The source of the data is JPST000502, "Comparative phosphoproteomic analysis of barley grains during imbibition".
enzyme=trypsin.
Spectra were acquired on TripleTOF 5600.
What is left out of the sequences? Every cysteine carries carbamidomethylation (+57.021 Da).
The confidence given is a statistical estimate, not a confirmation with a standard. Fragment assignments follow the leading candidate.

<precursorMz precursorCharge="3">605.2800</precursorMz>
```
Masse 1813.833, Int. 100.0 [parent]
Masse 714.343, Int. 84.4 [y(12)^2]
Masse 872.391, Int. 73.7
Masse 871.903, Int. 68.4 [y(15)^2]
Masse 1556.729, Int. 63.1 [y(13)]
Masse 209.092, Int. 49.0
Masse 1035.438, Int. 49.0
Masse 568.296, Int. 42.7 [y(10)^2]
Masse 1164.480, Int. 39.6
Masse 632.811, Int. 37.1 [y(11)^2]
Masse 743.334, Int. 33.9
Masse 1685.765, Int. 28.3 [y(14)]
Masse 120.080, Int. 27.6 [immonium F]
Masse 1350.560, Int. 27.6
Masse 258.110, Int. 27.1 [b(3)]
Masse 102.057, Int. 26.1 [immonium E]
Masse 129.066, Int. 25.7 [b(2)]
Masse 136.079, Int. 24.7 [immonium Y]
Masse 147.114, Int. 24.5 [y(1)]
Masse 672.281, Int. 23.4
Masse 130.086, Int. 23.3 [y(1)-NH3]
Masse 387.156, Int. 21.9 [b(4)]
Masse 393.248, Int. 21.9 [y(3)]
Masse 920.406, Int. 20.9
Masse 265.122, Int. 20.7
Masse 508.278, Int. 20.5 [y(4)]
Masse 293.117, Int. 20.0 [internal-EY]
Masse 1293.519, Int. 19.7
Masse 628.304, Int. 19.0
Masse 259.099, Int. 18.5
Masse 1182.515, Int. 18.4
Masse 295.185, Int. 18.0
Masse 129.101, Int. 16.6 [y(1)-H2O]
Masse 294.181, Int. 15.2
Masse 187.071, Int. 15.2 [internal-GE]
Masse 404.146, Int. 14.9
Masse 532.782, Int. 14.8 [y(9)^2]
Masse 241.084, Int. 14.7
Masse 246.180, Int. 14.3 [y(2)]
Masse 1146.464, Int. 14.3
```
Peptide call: AGEEYEAGRDLDDFVK - 0.99
Modifications: none; Elemental formula: C78H116N20O30; Monoisotopic mass: 1812.8166 Da; Share of listed intensity explained: 60%; Bond coverage: 11 of 15; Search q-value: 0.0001; Measured neutral mass: 1812.818 Da; Order taken from the database: G8-D12